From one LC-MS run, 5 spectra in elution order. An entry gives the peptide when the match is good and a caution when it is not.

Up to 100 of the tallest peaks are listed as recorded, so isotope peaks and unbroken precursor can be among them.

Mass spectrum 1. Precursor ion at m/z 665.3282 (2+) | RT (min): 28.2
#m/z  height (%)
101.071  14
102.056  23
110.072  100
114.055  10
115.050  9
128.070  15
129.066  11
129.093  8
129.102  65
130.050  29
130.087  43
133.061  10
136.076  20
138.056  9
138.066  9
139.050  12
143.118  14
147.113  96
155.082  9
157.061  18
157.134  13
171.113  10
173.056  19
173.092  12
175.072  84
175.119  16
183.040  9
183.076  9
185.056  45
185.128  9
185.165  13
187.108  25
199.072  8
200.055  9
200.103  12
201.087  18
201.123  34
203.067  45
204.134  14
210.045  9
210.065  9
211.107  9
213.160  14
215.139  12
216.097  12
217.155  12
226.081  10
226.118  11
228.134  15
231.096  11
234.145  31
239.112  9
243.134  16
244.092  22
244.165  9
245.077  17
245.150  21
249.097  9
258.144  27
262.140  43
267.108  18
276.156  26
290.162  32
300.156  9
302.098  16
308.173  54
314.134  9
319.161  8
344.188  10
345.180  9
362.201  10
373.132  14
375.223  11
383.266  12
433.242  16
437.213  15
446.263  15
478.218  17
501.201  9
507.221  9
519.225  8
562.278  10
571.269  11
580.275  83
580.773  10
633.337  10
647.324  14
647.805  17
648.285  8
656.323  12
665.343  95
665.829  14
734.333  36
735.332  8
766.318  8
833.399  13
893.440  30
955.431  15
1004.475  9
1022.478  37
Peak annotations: 147.113: y1; 262.140: y2; 375.223: y3; 446.263: y4; 893.440: y7; 1022.478: y8; 580.275: y9^2+; 171.113: b2; 308.173: b3; 437.213: b4; 955.431: b8; 478.218: b8^2+; 129.102: y1-H2O; 130.087: y1-NH3; 1004.475: y8-H2O; 571.269: y9-H2O^2+; 290.162: b3-H2O; 143.118: a2; 656.323: precursor-H2O^2+; 300.156: ALD internal; 519.225: TC(cam)K(cm)A internal; 102.056: immonium E; 110.072: immonium H; 580.773: y9^2+ 13C
Likeliest peptide: GLHETC(cam)K(cm)ALDK
Probability: 75%

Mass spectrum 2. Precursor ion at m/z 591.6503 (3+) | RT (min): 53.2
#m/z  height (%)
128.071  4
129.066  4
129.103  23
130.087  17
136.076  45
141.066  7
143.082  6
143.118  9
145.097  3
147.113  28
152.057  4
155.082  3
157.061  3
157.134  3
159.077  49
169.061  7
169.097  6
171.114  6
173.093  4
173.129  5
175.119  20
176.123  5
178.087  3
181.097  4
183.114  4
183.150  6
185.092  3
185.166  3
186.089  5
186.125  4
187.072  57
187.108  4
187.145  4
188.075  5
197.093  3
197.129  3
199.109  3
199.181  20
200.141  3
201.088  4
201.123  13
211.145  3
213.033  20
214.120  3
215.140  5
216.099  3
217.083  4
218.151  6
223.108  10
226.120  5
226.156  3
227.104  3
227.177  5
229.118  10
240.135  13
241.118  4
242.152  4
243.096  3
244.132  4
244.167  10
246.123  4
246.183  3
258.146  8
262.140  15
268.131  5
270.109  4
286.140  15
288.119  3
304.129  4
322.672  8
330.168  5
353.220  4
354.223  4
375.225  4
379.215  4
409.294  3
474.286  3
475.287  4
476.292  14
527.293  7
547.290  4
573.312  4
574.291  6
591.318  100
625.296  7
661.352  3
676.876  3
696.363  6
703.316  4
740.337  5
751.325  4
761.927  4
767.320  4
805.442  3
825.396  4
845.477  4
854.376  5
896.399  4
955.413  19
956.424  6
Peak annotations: 147.113: y1; 218.151: y2; 145.097: y3^2+; 661.352: y7; 845.477: y9; 676.876: y13^2+; 761.927: y15^2+; 805.442: y16^2+; 129.103: y1-H2O; 130.087: y1-NH3; 200.141: y2-H2O; 201.123: y2-NH3; 322.672: y7-NH3^2+; 379.215: y8-NH3^2+; 223.108: a2; 214.120: AAA internal; 240.135: SGL-H2O internal; 242.152: GLA internal; 258.146: SGL internal; 136.076: immonium Y
Likeliest peptide: YSGLANK(cam)HAIDVSAAAK
Probability: 50%
Could also be: YSGLANKH(cam)AIDVSAAAK, probability 25%
Positional isomers that this scan does not fully resolve.

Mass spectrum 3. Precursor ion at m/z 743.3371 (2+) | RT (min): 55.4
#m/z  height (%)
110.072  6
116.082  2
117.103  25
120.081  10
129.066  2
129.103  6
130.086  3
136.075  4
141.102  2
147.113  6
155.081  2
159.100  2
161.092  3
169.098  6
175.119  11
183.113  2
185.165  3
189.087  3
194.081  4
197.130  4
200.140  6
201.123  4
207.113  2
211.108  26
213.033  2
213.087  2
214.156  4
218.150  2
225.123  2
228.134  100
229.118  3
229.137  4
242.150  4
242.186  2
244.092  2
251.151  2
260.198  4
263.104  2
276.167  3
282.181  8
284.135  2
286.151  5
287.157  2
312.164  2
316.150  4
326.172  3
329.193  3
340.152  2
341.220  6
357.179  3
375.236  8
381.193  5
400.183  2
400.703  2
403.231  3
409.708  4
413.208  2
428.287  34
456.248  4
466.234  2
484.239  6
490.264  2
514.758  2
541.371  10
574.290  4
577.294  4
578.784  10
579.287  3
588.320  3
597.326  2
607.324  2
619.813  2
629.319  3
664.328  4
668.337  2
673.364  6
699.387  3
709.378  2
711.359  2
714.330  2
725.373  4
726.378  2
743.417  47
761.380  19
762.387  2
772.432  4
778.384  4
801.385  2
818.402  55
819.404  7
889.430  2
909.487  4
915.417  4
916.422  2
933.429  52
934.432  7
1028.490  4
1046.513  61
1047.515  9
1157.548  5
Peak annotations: 147.113: y1; 218.150: y2; 403.231: y5; 607.324: y7; 778.384: y9; 189.087: b2; 129.103: y1-H2O; 130.086: y1-NH3; 200.140: y2-H2O; 201.123: y2-NH3; 161.092: a2; 120.081: immonium F
Likeliest peptide: TSFDQQ(deam)GNGFGGAAK
Probability: 25%
Could also be: TSFDQ(deam)QGNGFGGAAK, probability 15%

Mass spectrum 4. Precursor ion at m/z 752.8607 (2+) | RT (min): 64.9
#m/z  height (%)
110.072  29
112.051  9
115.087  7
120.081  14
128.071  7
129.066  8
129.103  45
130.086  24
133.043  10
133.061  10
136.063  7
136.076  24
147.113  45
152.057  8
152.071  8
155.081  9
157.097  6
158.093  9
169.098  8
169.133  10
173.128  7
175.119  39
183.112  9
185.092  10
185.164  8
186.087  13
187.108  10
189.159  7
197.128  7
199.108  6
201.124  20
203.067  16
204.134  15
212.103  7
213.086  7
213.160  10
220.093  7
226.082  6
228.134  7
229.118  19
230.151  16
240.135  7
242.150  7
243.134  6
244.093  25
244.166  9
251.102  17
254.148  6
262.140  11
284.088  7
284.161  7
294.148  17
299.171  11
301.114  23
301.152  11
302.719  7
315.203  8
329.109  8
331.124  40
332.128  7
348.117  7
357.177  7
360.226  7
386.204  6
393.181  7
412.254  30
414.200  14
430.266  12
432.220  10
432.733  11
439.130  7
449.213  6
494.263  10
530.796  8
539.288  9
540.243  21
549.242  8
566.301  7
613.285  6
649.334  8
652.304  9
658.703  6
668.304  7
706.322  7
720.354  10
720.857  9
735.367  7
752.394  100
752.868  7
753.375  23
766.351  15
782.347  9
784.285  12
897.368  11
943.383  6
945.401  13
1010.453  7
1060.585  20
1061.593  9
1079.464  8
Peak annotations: 147.113: y1; 294.148: y2; 494.263: y4; 439.130: b3; 784.285: b6; 897.368: b7; 1010.453: b8; 549.242: b9^2+; 129.103: y1-H2O; 130.086: y1-NH3; 230.151: y2-CH4SO; 430.266: y4-CH4SO; 1079.464: b9-H2O; 540.243: b9-H2O^2+; 251.102: a2; 720.354: precursor-CH4SO^2+; 110.072: immonium H; 133.043: immonium C(cam); 136.076: immonium Y; 720.857: precursor-CH4SO^2+ 13C
Likeliest peptide: DYC(cam)AHHLISLM(ox)K as its M+1 isotope
Probability: 99%
Taxon: Caenorhabditis elegans | Stretches of unproven order: D1-C3, A4-H6

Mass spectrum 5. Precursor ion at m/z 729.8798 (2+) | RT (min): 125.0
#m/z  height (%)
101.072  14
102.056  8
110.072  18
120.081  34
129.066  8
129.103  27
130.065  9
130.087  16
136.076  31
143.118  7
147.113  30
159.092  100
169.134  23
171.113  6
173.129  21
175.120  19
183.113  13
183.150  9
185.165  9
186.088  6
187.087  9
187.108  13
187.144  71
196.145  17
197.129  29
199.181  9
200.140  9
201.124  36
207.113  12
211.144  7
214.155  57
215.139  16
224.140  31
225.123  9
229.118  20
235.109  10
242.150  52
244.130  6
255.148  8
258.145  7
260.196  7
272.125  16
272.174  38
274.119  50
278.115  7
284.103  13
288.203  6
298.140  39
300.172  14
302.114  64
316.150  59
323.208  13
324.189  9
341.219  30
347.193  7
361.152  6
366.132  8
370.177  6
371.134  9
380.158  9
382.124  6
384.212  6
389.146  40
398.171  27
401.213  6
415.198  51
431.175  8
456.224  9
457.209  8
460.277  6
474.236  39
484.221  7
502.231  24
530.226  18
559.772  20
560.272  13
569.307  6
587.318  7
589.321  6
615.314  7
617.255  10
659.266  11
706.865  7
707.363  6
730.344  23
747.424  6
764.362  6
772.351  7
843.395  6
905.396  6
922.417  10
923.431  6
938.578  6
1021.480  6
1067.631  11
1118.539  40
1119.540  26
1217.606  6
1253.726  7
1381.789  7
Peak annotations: 147.113: y1; 347.193: y3; 460.277: y4; 589.321: y5; 922.417: y7; 1021.480: y8; 1118.539: y9; 559.772: y9^2+; 1217.606: y10; 242.150: b2; 341.219: b3; 129.103: y1-H2O; 130.087: y1-NH3; 258.145: y2-H2O; 905.396: y7-NH3; 224.140: b2-H2O; 225.123: b2-NH3; 323.208: b3-H2O; 324.189: b3-NH3; 101.072: a1; 214.155: a2; 415.198: PVW(diox) internal; 530.226: PVW(diox)D internal; 659.266: PVW(diox)DE internal; 772.351: PVW(diox)DEL internal; 102.056: immonium E; 159.092: immonium W; 560.272: y9^2+ 13C; 1119.540: y9 13C
Likeliest peptide: QLVPVW(diox)DELAEK
Probability: 90%
Taxon: Caenorhabditis elegans | Stretches of unproven order: Q1-L2, W6-D7, A10-E11

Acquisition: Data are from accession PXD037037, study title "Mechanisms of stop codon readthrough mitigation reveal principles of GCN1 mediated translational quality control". Species in the dataset: Caenorhabditis elegans and Homo sapiens. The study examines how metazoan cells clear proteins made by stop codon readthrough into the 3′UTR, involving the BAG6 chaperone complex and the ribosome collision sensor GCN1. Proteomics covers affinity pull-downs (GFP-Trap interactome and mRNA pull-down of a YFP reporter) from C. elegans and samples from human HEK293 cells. The sample was digested using trypsin. Instrument used: Q Exactive HF. Fragmentation used: HCD.